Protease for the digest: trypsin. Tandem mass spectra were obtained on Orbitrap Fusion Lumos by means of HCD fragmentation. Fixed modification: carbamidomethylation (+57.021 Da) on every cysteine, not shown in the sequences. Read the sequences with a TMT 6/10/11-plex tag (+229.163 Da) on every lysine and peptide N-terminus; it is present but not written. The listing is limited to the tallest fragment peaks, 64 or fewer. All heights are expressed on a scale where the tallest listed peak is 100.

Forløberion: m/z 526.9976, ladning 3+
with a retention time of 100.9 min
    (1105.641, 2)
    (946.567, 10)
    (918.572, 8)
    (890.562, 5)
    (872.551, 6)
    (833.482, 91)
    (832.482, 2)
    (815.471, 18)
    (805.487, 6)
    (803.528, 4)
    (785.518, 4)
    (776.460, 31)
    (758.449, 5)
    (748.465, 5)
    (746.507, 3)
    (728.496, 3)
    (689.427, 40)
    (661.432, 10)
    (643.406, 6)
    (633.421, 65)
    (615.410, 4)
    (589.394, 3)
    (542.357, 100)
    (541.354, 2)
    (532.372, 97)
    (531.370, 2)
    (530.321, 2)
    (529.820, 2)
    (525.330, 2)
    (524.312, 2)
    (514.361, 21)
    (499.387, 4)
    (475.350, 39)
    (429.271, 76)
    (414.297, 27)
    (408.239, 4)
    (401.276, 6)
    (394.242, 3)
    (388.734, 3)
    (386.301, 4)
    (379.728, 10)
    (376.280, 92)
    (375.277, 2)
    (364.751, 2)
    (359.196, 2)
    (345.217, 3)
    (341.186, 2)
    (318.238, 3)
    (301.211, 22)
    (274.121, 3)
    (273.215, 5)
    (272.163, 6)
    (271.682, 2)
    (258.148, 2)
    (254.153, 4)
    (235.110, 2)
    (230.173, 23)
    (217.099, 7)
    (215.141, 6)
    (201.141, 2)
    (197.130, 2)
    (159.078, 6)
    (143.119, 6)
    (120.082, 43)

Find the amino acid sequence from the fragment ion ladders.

Precursor: m/z 526.9976; charge: 3+; neutral mass: 1577.971 Da.

y series (read from the C-terminus; start 19.018, water plus a proton):
y1 376.280: +357.262 = K(+229.16)
y2 475.350: +99.070 = V
y3 532.372: +57.022 = G
y4 633.421: +101.049 = T
y5 746.507: +113.086 = L/I
y6 803.528: +57.021 = G
y7 890.562: +87.034 = S
Subtracting the last y ion from MH+: 688.42 = an unassigned stretch

From the N-terminus, the b series, with one proton (1.007) as its origin:
b1 301.211: +300.204 = A with the terminal +229.16
b2 429.271: +128.060 = Q
b3 542.357: +113.086 = L/I
b4 689.427: +147.070 = F
b5 776.460: +87.033 = S
b6 833.482: +57.022 = G
b7 946.567: +113.085 = L/I

AQLFSGLTGVK matches; calculated mass 1577.955 Da. Caveat: nothing in these steps tells L from I.

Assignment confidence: firm
Explained peaks:
542.357	b3
532.372	y3
376.280	y1
833.482	b6
429.271	b2
633.421	y4
120.082	imm. F
689.427	b4
475.350	y2
776.460	b5
230.173	cleaved tag
301.211	b1
514.361	a3
815.471	b6-H2O
946.567	b7
661.432	a4
918.572	a7
217.099	int(FS-H2O)
401.276	a2
159.078	int(TG)
215.141	int(LT)
805.487	a6
872.551	y7-H2O
272.163	int(GLT)
758.449	b5-H2O
748.465	a5
273.215	a1
890.562	y7
803.528	y6
785.518	y6-H2O
254.153	int(GLT-H2O)
615.410	y4-H2O
746.507	y5
728.496	y5-H2O
359.196	int(SGLT)
258.148	int(SGL)
197.130	int(LT-H2O)
525.330	b3-NH3
364.751	y5-H2O++
235.110	int(FS)